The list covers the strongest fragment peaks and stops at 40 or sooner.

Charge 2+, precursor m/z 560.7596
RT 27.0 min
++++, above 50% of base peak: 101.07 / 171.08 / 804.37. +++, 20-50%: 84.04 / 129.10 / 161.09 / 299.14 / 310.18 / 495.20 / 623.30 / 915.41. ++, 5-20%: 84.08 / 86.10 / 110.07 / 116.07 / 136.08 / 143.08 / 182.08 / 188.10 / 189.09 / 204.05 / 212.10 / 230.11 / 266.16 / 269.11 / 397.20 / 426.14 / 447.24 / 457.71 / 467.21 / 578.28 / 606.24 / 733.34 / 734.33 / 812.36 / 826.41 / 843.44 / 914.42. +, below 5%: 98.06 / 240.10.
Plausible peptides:
1. STQPEMHKY: near certain, 99%
Theoretical neutral mass: 1119.5019 Da
Precursor error: +2.5 ppm
Backbone bonds with an ion: 6 of 8
Observed mass: 1119.505 Da
Fragment matches: immonium K-NH3 (84.08), immonium Q (101.07), immonium H (110.07), immonium Y (136.08), a2 (161.09), b2-H2O (171.08), y1 (182.08), b2 (189.09), int(TQ-H2O) (212.10), int(TQ) (230.11), int(HK) (266.16), int(MH) (269.11), b3-H2O (299.14), y2 (310.18), int(MHK) (397.20), y3 (447.24), y7-H2O++ (457.71), int(PEMH) (495.20), y4 (578.28), int(PEMHK) (623.30), y6 (804.37), y7-H2O (914.42), y7-NH3 (915.41)

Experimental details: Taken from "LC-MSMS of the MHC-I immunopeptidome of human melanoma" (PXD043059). Species of origin: Homo sapiens. Undigested sample; no protease applied. The mass spectrometer used for acquisition was orbitrap.